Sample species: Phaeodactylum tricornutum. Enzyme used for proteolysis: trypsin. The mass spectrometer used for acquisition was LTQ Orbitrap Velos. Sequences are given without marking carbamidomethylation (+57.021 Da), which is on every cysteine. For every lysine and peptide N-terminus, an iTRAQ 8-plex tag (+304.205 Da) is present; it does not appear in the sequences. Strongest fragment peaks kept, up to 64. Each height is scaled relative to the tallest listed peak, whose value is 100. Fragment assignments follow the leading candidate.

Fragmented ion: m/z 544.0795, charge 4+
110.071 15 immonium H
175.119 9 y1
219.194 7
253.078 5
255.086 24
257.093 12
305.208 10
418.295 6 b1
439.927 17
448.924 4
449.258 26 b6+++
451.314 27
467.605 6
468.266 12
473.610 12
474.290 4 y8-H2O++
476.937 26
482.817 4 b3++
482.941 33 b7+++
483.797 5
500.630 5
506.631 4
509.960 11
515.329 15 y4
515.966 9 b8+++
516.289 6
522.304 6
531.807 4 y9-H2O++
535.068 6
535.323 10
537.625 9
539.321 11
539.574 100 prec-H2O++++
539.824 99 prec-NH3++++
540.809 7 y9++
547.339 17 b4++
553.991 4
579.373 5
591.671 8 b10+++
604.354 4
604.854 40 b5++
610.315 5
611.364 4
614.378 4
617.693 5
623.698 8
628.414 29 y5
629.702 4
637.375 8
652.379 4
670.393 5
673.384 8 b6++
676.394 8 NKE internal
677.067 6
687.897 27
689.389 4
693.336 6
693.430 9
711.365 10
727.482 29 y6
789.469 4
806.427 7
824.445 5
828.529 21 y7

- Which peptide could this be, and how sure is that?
  LNKEDHTVLNLLR [very high, 99%]

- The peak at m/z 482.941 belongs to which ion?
  The ion b7+++ accounts for m/z 482.941: the first 7 residues (LNKEDHT), charge 3+.